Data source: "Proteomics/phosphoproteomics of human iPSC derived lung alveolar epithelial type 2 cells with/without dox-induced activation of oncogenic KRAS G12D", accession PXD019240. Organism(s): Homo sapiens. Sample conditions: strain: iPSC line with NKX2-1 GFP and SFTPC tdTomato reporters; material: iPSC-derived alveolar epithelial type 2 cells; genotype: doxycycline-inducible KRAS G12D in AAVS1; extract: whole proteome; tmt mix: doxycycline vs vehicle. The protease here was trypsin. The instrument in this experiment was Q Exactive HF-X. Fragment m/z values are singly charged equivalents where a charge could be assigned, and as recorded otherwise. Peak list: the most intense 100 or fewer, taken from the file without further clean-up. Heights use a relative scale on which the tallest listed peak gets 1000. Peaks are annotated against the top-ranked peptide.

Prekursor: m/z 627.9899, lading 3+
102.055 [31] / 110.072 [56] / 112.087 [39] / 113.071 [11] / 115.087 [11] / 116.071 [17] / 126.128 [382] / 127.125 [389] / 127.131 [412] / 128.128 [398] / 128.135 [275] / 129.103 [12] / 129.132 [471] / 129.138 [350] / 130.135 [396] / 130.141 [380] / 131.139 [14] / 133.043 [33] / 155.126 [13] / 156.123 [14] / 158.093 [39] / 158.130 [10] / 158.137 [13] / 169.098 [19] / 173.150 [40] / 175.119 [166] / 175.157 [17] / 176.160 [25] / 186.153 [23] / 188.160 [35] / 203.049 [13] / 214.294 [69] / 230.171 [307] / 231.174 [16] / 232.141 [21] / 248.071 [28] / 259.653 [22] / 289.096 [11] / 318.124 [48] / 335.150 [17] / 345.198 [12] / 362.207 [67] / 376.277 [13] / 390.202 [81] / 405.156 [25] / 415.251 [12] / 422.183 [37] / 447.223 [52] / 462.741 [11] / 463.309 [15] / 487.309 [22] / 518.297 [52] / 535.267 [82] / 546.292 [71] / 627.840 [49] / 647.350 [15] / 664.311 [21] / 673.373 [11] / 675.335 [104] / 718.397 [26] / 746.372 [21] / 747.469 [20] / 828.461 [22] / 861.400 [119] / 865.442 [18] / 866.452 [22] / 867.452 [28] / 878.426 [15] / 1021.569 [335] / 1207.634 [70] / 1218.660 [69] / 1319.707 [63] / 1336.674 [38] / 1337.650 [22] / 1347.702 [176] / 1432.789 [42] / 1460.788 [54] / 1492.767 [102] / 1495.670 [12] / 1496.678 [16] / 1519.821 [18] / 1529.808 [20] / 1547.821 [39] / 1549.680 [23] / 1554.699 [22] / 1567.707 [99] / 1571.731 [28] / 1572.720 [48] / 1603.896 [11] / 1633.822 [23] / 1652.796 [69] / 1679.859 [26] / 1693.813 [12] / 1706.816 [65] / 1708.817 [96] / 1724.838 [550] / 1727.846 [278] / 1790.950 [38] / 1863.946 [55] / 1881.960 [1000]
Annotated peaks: 175.12 is y1 +R, 335.15 is y2 +C(cam), 422.18 is y3 +S, 535.27 is y4 +L, 664.31 is y5 +E, 1021.57 is y6 +K(tmt), 1207.63 is y8 +AD, 1336.67 is y9 +E, 1492.77 is y11 +GV, 390.20 is b1 +(tmt)-C(cam), 447.22 is b2 +G, 546.29 is b3 +V, 675.34 is b4 +E, 746.37 is b5 +A, 861.40 is b6 +D, 1218.66 is b7 +K(tmt), 1347.70 is b8 +E, 1460.79 is b9 +L, 1547.82 is b10 +S, 158.09 is y1-NH3, 318.12 is y2-NH3, 405.16 is y3-NH3, 1529.81 is b10-H2O, 362.21 is a1, 518.30 is a3, 1319.71 is a8, 1432.79 is a9, 1519.82 is a10, 1881.96 is prec, 673.37 is internal EADK(tmt), 102.06 is imm. E, 112.09 is imm. R-NH3, 133.04 is imm. C(cam), 230.17 is cleaved tag, 126.13 is reporter, 127.13 is reporter, 127.13 is reporter, 128.13 is reporter, 128.14 is reporter, 129.13 is reporter, 129.14 is reporter, 130.14 is reporter, 130.14 is reporter, 131.14 is reporter, 231.17 is cleaved tag 13C
Candidate peptides:
1) (tmt)-C(cam)GVEADK(tmt)ELSC(cam)R [high, 99%]
PTMs: a TMT 6/10/11-plex tag on the N-terminus, carbamidomethylation on C1, a TMT 6/10/11-plex tag on K7 and carbamidomethylation on C11
Chemical formula: C71[13C]8H134N20[15N]2O26S2
Theoretical neutral mass: 1880.9490 Da
Share of listed intensity explained: 75%
Bonds covered: 11 of 11
Species: Homo sapiens
Measured neutral mass: 1880.948 Da